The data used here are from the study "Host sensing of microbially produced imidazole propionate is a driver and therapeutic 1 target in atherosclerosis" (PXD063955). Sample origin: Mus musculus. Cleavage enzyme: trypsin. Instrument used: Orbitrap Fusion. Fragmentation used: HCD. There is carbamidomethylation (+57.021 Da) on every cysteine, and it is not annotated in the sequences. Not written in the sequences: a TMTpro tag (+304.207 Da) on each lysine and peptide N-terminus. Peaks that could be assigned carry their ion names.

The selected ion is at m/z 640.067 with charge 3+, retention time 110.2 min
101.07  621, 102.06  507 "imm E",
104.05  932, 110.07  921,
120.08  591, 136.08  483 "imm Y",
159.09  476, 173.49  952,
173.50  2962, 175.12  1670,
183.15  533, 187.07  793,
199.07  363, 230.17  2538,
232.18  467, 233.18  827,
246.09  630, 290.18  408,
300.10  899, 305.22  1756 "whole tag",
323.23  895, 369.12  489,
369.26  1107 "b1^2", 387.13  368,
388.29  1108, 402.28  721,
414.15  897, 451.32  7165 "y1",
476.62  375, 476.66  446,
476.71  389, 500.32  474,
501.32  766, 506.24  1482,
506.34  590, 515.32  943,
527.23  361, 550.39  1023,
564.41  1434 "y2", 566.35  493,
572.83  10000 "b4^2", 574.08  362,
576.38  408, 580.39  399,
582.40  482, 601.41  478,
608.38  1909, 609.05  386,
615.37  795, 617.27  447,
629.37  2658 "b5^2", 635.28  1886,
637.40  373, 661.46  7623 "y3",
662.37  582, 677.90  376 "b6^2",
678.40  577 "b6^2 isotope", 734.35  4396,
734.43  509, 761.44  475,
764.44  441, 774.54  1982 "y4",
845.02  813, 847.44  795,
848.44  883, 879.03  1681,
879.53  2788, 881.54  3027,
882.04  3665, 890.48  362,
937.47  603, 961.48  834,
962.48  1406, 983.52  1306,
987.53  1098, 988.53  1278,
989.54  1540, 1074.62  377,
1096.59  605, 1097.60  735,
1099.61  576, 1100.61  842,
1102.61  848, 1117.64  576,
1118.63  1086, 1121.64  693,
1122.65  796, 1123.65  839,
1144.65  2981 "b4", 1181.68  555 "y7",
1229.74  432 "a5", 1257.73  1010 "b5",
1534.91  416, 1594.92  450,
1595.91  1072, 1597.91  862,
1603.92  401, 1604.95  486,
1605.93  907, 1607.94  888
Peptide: KYDEIPLK 0.40; alternatively KYDEPILK 0.35; alternatively something unlisted 0.25
Neutral mass: 1917.179 Da